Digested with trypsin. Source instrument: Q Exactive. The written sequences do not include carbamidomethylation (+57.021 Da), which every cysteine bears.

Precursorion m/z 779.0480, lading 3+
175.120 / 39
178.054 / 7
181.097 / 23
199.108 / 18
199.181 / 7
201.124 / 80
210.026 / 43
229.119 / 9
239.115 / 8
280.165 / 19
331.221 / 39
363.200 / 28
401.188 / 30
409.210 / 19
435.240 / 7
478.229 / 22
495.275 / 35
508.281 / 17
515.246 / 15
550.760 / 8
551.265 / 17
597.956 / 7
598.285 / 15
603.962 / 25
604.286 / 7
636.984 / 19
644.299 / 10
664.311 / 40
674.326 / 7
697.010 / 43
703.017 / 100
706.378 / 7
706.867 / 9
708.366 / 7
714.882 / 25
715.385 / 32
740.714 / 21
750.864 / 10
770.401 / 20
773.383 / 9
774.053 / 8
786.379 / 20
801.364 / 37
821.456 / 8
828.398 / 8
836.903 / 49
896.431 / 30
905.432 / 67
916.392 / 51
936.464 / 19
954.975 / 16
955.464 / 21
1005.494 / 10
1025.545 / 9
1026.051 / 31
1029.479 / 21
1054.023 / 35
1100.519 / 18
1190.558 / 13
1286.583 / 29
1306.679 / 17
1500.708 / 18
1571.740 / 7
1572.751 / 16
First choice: DLPTVHTATIGEAIDHWDTSR, almost certain, 99%
PTMs: none; Precursor error: -0.8 ppm; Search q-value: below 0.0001; Measured neutral mass: 2334.122 Da; Residues whose order the peaks leave open: T9-I10, G11-E12, T19-S20
Fragment ions:
175.120  y1+
363.200  y3+
478.229  y4+
664.311  y5+
801.364  y6+
401.188  y6++
916.392  y7+
1029.479  y8+
515.246  y8++
1100.519  y9+
550.760  y9++
1286.583  y11+
1500.708  y13+
750.864  y13++
1571.740  y14+
786.379  y14++
836.903  y15++
905.432  y16++
954.975  y17++
1005.494  y18++
1054.023  y19++
703.017  y19+++
740.714  y20+++
229.119  b2+
1306.679  b13+
828.398  y15-NH3++
896.431  y16-H2O++
409.210  b4-H2O+
508.281  b5-H2O+
201.124  a2+
773.383  parent-NH3+++
181.097  internal PT-H2O
199.108  internal PT
239.115  internal HT
435.240  internal PTVH